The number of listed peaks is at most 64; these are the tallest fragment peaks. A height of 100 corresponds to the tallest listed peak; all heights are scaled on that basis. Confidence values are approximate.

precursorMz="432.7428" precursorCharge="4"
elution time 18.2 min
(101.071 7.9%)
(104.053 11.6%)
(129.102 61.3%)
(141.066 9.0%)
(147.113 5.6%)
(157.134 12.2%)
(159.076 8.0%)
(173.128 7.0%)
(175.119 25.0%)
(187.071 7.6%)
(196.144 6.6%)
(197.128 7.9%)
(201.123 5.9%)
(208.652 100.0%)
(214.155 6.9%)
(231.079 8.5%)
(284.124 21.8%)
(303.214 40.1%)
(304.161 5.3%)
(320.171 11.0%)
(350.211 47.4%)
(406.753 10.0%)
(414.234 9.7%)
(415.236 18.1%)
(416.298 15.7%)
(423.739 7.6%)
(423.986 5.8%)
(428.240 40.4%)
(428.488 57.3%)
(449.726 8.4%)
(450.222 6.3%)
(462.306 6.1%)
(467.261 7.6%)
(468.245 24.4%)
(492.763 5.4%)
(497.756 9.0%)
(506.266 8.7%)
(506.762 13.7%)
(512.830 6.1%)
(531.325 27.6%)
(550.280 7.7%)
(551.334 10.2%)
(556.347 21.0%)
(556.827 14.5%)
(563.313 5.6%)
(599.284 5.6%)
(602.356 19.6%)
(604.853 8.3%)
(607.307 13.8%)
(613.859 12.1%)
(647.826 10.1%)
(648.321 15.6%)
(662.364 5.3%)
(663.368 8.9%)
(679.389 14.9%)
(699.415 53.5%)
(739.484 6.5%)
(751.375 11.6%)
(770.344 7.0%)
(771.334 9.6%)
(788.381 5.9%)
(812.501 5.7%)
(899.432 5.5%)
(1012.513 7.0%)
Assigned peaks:
mz,ion
175.119,y1
303.214,y2
416.298,y3
208.652,y3++
531.325,y4
602.356,y5
699.415,y6
350.211,y6++
812.501,y7
406.753,y7++
556.827,y10++
415.236,y11+++
467.261,b4-H2O
468.245,b4-NH3
599.284,b5-NH3
770.344,b7-H2O
771.334,b7-NH3
899.432,b8-NH3
449.726,b8-H2O++
450.222,b8-NH3++
1012.513,b9-NH3
506.266,b9-H2O++
506.762,b9-NH3++
647.826,b12-H2O++
648.321,b12-NH3++
101.071,a1
214.155,a2
428.240,p-H2O++++
428.488,p-NH3++++
159.076,internal-AD-CO
187.071,internal-AD
284.124,internal-PAD
414.234,internal-GDKL
104.053,imm M
Candidate: QLKDMGDKLPADLKR
Confidence: 50%
Next best: QLKDMGDKIPADLKR (50%)

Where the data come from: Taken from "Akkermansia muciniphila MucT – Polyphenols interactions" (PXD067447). This one is from Akkermansia muciniphila ATCC BAA-835. Sample details: strain: MucT (ATCC BAA-835); material: cells; medium: basal medium; treatment: vehicle control; time: 21 h. Proteolysis was carried out with trypsin. Instrument used: Orbitrap Exploris 480. Fragmentation used: HCD.